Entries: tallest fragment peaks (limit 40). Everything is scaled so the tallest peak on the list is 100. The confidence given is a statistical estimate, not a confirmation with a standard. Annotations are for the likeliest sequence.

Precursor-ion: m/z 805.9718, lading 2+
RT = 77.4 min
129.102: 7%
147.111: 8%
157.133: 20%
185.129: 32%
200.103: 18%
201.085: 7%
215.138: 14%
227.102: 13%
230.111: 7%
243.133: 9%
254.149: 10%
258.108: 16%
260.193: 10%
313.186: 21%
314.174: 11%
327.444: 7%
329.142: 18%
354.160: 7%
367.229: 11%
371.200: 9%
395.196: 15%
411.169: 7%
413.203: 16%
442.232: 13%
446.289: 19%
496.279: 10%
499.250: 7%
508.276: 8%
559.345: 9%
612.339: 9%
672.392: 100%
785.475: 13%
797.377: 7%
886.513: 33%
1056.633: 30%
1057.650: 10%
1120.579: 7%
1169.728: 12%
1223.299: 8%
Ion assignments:
ion	m/z
y1 +K	147.111
y2 +L	260.193
y4 +SV	446.289
y6 +PE	672.392
y7 +I	785.475
y8 +T	886.513
y10 +GI	1056.633
y11 +L	1169.728
b2 +IA	185.129
b3 +Q	313.186
b4 +E	442.232
b6 +LG	612.339
y1-H2O	129.102
a2	157.133
int(AQ)	200.103
int(IT)	215.138
int(PE)	227.102
int(QE-CO)	230.111
int(EL)	243.133
int(QE)	258.108
int(AQE)	329.142
int(PESV)	413.203
Interpretation: IAQELGITIPESVLK (0.65); else LAQELGITIPESVLK (0.35)
Neutral mass: 1609.929 Da

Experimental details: The study covers Streptococcus pneumoniae TIGR4 and Streptococcus pneumoniae D39. Cell lysates of Streptococcus pneumoniae strains TIGR4, a TIGR4 prp deletion mutant and D39 were fractionated by size-exclusion chromatography to identify an unknown protease. Protein bands from SDS-PAGE of the collected fractions were excised and identified by LC-MS/MS. Filtered lysates separated on Superdex 75 SEC; fractions 4-5 concentrated (10 kDa cutoff), run on 12% SDS-PAGE, Coomassie-stained bands excised and trypsin-digested; LC-MS/MS on Q Exactive HF. Proteins were proteolysed with trypsin. Analysis was carried out on Q Exactive HF.